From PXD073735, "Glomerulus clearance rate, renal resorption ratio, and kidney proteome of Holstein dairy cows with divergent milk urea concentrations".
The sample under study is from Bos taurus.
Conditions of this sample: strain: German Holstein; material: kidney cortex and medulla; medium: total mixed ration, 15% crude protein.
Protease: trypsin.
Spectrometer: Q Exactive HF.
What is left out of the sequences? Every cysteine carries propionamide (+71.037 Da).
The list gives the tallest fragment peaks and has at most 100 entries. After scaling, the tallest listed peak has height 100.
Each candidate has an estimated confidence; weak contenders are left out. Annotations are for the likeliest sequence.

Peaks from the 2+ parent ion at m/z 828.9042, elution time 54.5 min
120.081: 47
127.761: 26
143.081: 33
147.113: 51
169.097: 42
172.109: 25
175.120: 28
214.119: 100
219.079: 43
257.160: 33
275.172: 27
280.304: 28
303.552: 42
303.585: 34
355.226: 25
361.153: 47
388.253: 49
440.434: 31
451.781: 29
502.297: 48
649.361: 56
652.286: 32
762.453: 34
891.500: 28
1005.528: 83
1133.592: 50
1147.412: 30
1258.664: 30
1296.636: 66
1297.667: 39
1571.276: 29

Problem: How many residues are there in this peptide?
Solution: Residue count: 14.

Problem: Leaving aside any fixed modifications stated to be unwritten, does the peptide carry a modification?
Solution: Yes, namely oxidation on M4.

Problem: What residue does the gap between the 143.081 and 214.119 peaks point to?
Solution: gap=71.038; residue=alanine (A); residue mass=71.037

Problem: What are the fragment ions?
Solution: 147.113 [y1] | 275.172 [y2] | 388.253 [y3] | 502.297 [y4] | 649.361 [y5] | 762.453 [y6] | 891.500 [y7] | 1005.528 [y8] | 1133.592 [y9] | 1296.636 [y10] | 143.081 [b2] | 214.119 [b3] | 361.153 [b4] | 652.286 [b6] | 257.160 [y2-H2O] | 219.079 [int(AM[Oxidation])] | 120.081 [imm F]

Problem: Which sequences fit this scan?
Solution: {"AAAM[Oxidation]YQNELFNLQK": "99%"}

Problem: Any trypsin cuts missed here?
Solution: It has none.

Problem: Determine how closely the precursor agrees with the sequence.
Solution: The m/z should be 828.9061 in theory, so the error is -2.3 ppm.

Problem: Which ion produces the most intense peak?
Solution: The peak at m/z 214.119 belongs to b3, i.e. the first 3 residues (AAA), charge 1+.

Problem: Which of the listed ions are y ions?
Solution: y1, y2, y3, y4, y5, y6, y7, y8, y9 and y10.